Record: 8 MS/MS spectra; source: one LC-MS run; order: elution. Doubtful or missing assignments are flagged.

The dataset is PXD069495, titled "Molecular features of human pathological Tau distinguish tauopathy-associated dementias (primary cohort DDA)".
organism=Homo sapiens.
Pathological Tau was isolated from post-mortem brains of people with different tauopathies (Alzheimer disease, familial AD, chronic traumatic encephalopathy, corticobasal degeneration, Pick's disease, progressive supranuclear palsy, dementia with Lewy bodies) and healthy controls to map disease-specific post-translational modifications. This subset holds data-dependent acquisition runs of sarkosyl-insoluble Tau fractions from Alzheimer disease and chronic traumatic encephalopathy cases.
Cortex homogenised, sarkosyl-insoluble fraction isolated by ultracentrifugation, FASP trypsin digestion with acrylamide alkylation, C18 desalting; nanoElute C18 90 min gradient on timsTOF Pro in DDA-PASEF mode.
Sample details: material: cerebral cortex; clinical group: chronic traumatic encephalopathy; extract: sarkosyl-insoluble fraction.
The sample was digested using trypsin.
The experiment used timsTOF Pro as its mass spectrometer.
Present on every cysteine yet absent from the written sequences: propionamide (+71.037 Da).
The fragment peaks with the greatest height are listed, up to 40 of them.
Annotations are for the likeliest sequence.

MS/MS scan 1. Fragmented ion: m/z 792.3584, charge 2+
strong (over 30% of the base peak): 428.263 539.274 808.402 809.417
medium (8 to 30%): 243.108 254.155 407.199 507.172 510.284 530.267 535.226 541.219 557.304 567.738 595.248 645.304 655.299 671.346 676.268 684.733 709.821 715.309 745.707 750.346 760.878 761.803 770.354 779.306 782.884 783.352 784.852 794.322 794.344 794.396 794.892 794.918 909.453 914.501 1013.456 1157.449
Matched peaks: 428.263 y4; 507.172 b4; 530.267 y10-H2O++; 539.274 y10++; 557.304 y5; 671.346 y6; 783.352 prec-H2O++; 808.402 y7; 909.453 y8
Proposed sequence: (+27.99)-FESDPATHNEPGVR, probability 35%

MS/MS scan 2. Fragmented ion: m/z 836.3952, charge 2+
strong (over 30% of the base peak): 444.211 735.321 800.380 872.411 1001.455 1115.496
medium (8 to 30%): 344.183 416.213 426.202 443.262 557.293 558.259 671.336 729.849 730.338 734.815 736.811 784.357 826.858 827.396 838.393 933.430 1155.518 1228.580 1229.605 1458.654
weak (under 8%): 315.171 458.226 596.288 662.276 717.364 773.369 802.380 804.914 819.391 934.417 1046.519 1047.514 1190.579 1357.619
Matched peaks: 315.171 b3; 344.183 TEL internal; 416.213 a4; 426.202 b4-H2O; 444.211 b4; 458.226 TELN internal; 557.293 b5; 558.259 y9++; 662.276 y5; 671.336 b6; 800.380 b7; 827.396 prec-H2O++; 872.411 y7; 1001.455 y8; 1115.496 y9; 1228.580 y10; 1357.619 y11
Proposed sequence: NVTELNEPLS(+27.99)NEER, probability 85%
Elemental formula: C68H110N20O29; Matched intensity: 60%; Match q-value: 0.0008; Protein: 14-3-3 protein gamma (YWHAG, P61981)

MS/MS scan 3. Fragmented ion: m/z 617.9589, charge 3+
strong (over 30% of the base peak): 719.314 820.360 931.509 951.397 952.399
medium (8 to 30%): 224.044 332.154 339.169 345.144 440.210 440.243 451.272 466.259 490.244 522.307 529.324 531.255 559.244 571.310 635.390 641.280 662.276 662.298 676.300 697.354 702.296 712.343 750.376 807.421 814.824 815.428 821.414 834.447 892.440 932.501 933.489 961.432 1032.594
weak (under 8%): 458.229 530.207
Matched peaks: 345.144 TEN internal; 440.210 b4-H2O; 458.229 b4; 531.255 y5; 571.310 b5; 641.280 y12++; 662.298 y6; 702.296 y7-NH3; 719.314 y7; 820.360 y8; 951.397 y9; 952.399 y9 isotope
Proposed sequence: ITENIGCVMTGMT(-18.01)ADSR, probability 15%; alternatively ITENIGCVMTGMTADS(-18.01)R, probability 10%; alternatively ITENIGCVMTGMTAD(-18.01)SR, probability 10%
These differ only in where the modification sits.

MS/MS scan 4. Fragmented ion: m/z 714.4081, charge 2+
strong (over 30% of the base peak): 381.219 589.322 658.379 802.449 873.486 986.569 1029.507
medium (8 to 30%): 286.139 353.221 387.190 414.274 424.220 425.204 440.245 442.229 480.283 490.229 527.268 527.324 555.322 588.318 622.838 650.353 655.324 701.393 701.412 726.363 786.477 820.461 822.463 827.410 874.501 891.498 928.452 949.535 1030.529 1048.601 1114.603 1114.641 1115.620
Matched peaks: none
Proposed sequence: none found

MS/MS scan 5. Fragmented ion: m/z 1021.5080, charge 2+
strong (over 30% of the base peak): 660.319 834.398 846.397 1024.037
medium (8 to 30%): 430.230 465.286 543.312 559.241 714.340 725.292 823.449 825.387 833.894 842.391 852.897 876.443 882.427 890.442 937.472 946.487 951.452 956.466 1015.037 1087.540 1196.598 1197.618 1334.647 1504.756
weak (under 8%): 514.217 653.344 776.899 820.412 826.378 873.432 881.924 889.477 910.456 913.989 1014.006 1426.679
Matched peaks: 660.319 y6; 714.340 b6; 842.391 b7; 846.397 y7; 937.472 b8-H2O; 1087.540 y9; 1196.598 b10
Proposed sequence: (+27.99)-VELSEQQLQLWPSDVDK, probability 30%; alternatively VELS(+27.99)EQQLQLWPSDVDK, probability 5%
These differ only in where the modification sits.

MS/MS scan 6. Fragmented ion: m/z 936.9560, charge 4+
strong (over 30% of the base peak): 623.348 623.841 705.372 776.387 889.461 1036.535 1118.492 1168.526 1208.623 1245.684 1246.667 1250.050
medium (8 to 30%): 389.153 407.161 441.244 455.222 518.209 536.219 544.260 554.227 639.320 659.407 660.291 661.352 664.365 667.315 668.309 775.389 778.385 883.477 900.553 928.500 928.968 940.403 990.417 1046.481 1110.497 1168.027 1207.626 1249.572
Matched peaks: 623.841 y11++; 660.291 b17+++; 661.352 y6; 705.372 y12++; 776.387 y7; 883.477 y16++; 889.461 y8; 1036.535 y9; 1046.481 b18++; 1118.492 b20++; 1168.027 b21++; 1168.526 b21++ isotope; 1246.667 y11; 1249.572 b22++
Proposed sequence: VFPHPQDCAQHLM(+15.99)NGDTLSGVYPIFLN(+0.98)GELSQK selected as M+1, probability 90%
Elemental formula: C166H251N43O52S2; Matched intensity: 50%; Protein: Tenascin-R (TNR, Q92752)

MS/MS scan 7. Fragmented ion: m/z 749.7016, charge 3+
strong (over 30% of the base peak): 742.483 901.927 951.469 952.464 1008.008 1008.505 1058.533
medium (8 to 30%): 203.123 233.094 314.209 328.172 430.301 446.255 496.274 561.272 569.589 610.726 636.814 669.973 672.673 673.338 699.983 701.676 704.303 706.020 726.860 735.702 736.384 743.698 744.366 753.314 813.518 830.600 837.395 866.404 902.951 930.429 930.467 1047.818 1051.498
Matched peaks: 233.094 b2; 314.209 TLV internal; 328.172 b3-H2O; 430.301 y4; 706.020 y20+++; 742.483 y7; 743.698 prec-H2O+++; 813.518 y8; 866.404 y16++; 901.927 y17++; 951.469 y18++; 1008.008 y19++; 1008.505 y19++ isotope; 1058.533 y20++
Proposed sequence: MTLVASEDYGDTLAAIQGLLK plus a calcium ion in place of two protons (+37.947 Da), site not determined, probability 40%

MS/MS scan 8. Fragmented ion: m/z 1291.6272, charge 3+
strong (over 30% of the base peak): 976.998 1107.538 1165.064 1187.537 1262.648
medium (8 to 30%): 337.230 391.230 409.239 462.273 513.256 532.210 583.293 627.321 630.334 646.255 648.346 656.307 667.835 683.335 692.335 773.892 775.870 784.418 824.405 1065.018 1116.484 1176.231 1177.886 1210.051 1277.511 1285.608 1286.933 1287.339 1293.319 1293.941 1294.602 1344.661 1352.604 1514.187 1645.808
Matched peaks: 630.334 y5-H2O; 648.346 y5; 976.998 y17++; 1107.538 y19++; 1187.537 b13; 1645.808 y14
Proposed sequence: SN(+0.98)GLGPVMSGNTAYPVISCPPLTPDWGVQDVWSSLR, probability 50%; alternatively SNGLGPVMSGN(+0.98)TAYPVISCPPLTPDWGVQDVWSSLR, probability 5%
These differ only in where the modification sits.